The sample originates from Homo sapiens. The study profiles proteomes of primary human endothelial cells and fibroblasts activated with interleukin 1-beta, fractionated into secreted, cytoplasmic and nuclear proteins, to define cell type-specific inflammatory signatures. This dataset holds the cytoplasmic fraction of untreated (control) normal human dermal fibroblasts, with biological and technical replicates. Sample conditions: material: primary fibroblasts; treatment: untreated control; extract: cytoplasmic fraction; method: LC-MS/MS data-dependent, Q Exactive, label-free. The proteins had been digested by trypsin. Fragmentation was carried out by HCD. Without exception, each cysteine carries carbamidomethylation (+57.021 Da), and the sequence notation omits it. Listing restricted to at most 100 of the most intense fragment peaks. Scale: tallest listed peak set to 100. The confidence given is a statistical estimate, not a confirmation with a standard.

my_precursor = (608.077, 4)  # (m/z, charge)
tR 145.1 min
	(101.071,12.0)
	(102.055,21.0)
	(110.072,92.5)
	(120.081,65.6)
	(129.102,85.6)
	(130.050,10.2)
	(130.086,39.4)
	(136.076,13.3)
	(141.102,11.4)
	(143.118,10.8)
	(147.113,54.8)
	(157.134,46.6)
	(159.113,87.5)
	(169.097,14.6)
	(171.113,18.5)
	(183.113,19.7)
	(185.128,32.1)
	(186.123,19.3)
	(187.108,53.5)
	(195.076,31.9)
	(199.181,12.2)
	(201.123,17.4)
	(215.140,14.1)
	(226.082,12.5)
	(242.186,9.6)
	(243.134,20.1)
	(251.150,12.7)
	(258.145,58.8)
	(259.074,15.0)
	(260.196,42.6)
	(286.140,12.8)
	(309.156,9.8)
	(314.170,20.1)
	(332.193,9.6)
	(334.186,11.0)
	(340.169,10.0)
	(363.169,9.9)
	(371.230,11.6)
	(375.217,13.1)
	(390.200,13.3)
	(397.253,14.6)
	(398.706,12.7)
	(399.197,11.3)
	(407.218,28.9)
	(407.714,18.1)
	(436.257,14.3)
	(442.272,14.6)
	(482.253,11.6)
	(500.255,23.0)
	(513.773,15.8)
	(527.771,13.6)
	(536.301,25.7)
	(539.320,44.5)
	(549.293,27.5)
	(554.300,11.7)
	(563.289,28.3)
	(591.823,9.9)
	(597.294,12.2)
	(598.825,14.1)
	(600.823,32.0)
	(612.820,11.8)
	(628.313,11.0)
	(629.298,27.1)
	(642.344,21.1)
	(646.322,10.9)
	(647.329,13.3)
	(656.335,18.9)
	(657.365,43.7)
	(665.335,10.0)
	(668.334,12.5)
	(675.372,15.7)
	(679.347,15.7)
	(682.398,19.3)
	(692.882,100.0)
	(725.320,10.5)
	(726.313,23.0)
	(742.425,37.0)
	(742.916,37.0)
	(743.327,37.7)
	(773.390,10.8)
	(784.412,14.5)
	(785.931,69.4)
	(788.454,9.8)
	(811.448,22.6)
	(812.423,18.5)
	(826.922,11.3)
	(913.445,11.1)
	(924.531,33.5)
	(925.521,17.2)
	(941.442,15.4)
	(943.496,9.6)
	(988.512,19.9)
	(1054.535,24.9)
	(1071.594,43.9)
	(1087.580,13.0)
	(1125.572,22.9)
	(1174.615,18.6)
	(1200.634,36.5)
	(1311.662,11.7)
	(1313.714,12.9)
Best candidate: QM(ox)KLENVSVALEFLEREHIK
Confidence: very high
Modified residues: oxidation on M2
Formula: C107H177N29O33S
Cleavages seen: 13 of 19
Protein: Filamin-C (FLNC, Q14315)
Position in protein: 94-113
Measured neutral mass: 2428.279 Da
Residues whose order the peaks leave open: Q1-E5, N6-V7, R16-E17
Peak assignments:
692.882,y11++
110.072,imm. H
129.102,y1-H2O
785.931,y13++
120.081,imm. F
258.145,internal-SVA
147.113,y1
1071.594,y8
657.365,y10++
260.196,y2
130.086,y1-NH3
742.425,y12++
1200.634,y9
924.531,y7
600.823,y9++
629.298,b5-NH3
536.301,y8++
500.255,b4-NH3
811.448,y6
102.055,imm. E
314.170,internal-ALE
682.398,y5
259.074,b2-NH3
397.253,y3
390.200,internal-LEF
1313.714,y10
101.071,a1
371.230,internal-KLE
628.313,b5-H2O
646.322,b5
591.823,y9-H2O++
943.496,b16-H2O++
242.186,y2-H2O